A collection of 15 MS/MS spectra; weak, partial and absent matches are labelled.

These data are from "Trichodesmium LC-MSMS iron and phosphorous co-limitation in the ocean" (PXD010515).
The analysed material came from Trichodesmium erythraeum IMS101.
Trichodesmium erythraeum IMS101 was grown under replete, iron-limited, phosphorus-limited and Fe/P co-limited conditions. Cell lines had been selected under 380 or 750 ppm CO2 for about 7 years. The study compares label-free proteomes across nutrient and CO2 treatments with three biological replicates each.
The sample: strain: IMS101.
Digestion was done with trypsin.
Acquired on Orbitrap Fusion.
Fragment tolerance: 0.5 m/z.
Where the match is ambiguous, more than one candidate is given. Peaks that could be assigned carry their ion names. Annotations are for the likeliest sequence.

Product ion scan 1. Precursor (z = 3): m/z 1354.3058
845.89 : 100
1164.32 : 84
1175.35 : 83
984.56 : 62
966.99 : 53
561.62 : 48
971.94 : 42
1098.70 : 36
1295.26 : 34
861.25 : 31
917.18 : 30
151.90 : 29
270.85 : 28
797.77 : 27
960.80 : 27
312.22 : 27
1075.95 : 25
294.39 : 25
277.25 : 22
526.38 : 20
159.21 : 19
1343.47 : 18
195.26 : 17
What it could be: unidentified

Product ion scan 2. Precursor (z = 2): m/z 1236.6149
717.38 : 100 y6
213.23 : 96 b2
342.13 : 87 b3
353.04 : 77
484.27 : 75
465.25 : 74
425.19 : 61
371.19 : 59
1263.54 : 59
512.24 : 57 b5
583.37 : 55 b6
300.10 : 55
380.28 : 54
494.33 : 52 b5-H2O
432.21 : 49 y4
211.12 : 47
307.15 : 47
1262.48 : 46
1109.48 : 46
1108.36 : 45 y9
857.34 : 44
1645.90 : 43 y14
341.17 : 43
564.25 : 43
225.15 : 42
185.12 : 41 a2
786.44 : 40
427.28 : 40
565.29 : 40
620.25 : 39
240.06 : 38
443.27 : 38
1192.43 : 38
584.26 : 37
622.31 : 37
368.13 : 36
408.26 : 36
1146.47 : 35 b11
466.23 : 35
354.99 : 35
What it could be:
* LVEIGAPFYGVAM(ox)DFEWVDIGK | high
Monoisotopic mass: 2471.2083 Da; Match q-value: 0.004; Protein's organism: Trichodesmium erythraeum

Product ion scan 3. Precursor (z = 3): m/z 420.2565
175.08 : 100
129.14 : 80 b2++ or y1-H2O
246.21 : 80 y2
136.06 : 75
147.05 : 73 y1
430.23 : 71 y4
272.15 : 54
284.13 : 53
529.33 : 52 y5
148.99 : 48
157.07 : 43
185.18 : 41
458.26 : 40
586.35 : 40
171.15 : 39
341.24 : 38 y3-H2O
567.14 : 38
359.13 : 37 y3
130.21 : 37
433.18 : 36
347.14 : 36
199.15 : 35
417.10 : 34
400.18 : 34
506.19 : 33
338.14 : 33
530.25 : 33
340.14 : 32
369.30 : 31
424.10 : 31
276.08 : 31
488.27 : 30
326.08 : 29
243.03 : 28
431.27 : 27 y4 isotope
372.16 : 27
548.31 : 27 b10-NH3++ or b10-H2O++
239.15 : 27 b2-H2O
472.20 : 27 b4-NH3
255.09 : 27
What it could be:
* KQMTQLVAIVK | high
Monoisotopic mass: 1257.7479 Da; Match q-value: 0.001; Protein's organism: Trichodesmium erythraeum

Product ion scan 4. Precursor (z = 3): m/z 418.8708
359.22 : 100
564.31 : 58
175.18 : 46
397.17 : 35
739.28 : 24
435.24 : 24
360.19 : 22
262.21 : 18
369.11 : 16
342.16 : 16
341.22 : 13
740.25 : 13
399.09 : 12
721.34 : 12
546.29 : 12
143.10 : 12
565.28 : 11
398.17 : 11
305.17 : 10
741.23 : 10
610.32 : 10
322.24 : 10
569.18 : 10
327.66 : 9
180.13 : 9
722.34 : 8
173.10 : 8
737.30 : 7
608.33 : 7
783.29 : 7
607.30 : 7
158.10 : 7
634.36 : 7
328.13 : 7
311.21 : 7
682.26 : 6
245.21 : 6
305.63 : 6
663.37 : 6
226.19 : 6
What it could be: unidentified

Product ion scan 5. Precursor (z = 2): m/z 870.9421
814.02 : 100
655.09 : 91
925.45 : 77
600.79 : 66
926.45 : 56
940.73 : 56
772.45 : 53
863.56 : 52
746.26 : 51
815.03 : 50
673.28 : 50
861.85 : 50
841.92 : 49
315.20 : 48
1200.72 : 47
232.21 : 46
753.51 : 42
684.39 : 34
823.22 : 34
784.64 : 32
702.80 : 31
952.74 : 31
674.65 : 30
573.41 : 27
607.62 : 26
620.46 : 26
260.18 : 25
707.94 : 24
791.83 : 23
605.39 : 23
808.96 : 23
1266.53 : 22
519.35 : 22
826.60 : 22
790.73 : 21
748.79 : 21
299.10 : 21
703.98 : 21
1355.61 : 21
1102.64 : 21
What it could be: unassigned

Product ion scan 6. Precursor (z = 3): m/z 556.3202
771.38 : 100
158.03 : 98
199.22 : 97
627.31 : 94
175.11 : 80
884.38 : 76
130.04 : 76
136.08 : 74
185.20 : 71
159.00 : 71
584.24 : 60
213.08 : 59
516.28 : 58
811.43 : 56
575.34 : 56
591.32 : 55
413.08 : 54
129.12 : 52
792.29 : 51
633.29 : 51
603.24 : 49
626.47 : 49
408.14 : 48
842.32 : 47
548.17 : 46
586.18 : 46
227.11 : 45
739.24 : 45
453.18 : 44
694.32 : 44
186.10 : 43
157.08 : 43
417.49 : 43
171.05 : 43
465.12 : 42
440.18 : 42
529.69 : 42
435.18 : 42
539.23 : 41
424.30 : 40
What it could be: no peptide assigned

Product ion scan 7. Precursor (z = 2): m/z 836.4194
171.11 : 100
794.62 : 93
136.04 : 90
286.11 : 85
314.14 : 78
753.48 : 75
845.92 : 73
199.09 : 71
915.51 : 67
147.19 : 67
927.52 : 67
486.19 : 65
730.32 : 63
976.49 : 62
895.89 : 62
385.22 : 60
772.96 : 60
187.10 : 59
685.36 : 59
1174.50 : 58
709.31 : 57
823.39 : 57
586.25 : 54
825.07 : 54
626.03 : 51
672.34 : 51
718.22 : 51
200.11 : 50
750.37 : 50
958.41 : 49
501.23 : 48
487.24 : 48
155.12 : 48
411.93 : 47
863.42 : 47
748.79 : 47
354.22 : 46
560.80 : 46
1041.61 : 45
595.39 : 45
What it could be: unidentified

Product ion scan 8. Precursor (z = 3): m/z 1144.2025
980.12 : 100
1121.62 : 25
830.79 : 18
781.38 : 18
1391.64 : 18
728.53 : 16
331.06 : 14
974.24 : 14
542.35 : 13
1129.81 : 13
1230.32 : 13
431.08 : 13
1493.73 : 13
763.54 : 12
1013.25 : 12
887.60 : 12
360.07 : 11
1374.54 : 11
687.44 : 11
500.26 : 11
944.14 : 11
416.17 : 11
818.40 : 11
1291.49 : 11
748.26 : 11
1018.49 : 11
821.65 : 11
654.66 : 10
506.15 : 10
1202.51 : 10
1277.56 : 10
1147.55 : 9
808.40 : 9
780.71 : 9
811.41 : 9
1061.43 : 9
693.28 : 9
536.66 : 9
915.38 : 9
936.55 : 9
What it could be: no peptide assigned

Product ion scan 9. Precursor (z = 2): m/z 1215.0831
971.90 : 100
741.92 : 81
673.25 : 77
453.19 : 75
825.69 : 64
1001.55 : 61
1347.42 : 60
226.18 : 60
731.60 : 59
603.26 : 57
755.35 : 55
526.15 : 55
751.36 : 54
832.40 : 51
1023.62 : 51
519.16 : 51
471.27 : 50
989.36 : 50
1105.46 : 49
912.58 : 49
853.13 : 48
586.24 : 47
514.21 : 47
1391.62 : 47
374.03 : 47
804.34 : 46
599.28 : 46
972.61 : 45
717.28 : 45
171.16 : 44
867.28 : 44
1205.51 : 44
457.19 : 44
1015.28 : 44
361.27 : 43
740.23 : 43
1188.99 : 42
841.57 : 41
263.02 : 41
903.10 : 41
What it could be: no reliable match

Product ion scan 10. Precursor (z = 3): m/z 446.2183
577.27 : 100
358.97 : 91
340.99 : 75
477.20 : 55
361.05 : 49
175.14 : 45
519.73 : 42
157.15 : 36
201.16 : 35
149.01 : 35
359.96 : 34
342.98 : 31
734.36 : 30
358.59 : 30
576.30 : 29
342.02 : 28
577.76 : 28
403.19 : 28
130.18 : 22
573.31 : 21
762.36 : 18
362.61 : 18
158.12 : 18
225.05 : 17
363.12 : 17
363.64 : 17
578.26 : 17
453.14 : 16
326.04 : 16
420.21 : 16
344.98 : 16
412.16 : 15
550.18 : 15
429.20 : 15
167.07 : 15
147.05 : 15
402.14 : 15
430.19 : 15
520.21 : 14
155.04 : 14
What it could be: no reliable match

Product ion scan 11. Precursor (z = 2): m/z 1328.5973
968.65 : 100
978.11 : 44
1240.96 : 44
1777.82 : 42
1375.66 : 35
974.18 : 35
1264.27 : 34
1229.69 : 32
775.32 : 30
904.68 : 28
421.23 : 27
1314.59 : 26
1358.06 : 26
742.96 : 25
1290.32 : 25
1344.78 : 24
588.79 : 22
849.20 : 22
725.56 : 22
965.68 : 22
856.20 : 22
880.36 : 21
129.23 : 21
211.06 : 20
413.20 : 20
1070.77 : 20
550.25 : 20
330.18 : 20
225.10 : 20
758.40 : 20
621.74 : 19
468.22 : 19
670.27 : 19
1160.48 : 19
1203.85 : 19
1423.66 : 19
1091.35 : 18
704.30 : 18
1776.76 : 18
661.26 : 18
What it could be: not identified

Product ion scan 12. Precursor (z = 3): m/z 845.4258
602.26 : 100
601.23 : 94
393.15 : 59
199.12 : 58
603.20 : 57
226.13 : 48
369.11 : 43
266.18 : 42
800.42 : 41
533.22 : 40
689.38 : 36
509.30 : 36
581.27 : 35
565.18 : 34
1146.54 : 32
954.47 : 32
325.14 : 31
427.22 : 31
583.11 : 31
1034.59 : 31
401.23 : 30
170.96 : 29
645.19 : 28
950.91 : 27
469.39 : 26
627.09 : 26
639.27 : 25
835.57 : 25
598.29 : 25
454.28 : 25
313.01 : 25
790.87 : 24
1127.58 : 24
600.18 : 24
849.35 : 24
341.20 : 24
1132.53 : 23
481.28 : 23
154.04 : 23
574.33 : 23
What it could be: no reliable match

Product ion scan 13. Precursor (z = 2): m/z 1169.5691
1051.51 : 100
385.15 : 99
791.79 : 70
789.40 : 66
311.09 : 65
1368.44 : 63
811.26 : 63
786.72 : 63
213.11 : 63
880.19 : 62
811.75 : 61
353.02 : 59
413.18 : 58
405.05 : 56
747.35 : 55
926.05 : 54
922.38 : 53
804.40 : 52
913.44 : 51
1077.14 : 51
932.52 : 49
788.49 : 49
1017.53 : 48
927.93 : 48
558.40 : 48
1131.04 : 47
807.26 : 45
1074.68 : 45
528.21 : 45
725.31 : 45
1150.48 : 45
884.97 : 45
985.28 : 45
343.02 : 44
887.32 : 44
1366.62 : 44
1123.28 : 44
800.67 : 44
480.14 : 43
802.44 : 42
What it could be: unknown

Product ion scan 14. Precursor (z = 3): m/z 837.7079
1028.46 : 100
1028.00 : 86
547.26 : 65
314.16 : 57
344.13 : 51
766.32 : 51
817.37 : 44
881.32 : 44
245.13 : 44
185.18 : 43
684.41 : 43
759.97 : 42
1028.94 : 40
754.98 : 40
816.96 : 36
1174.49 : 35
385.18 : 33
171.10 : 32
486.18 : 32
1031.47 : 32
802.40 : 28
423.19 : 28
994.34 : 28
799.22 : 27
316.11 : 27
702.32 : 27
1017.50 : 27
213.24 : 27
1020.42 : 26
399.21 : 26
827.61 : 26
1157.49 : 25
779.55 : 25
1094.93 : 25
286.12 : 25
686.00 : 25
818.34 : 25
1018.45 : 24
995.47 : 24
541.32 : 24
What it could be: unknown

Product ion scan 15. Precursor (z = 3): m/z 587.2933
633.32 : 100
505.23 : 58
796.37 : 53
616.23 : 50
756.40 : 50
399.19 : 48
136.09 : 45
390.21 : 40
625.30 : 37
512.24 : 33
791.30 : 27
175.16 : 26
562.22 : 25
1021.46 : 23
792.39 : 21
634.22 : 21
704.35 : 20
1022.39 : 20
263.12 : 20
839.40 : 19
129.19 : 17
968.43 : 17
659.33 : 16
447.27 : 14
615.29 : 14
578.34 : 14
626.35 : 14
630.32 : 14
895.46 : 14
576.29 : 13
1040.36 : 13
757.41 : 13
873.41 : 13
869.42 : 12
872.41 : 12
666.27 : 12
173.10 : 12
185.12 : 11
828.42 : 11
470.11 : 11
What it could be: no reliable match